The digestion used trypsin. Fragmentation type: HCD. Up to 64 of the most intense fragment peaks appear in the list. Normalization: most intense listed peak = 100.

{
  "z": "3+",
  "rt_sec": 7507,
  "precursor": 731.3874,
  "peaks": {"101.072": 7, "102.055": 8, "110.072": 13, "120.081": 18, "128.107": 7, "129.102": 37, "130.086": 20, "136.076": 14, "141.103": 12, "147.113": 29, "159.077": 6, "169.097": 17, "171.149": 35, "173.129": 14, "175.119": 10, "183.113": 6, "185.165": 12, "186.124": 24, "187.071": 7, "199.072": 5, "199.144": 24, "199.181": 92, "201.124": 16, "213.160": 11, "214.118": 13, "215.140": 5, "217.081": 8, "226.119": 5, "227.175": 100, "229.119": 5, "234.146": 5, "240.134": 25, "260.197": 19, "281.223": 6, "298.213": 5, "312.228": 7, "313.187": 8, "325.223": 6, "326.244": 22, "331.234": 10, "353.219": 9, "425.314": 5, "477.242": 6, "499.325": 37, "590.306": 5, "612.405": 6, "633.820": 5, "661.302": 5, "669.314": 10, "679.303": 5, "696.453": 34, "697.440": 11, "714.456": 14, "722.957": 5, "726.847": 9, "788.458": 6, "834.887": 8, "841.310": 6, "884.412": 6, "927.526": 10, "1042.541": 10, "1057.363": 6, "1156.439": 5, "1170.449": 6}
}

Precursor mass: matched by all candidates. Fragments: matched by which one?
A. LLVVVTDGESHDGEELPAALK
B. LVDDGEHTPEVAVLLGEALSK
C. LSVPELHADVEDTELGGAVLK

The answer is LLVVVTDGESHDGEELPAALK, option A.

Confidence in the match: very strong, 99%
Peak identities: [(147.113, "y1"), (260.197, "y2"), (331.234, "y3"), (499.325, "y5"), (612.405, "y6"), (927.526, "y9"), (1042.541, "y10"), (590.306, "y11²⁺"), (633.820, "y12²⁺"), (726.847, "y14²⁺"), (834.887, "y16²⁺"), (227.175, "b2"), (326.244, "b3"), (425.314, "b4"), (129.102, "y1-H2O"), (130.086, "y1-NH3"), (199.181, "a2"), (141.103, "int(PA-CO)"), (159.077, "int(GE-CO)"), (169.097, "int(PA)"), (171.149, "int(VV-CO)"), (173.129, "int(VT-CO)"), (183.113, "int(VT-H2O)"), (185.165, "int(LV-CO)"), (187.071, "int(GE)"), (199.072, "int(TD-H2O)"), (199.144, "int(VV)"), (201.124, "int(VT)"), (213.160, "int(LV)"), (217.081, "int(TD)"), (240.134, "int(PAA)"), (298.213, "int(VVV)"), (312.228, "int(LVV)"), (353.219, "int(LPAA)"), (102.055, "imm. E"), (110.072, "imm. H")]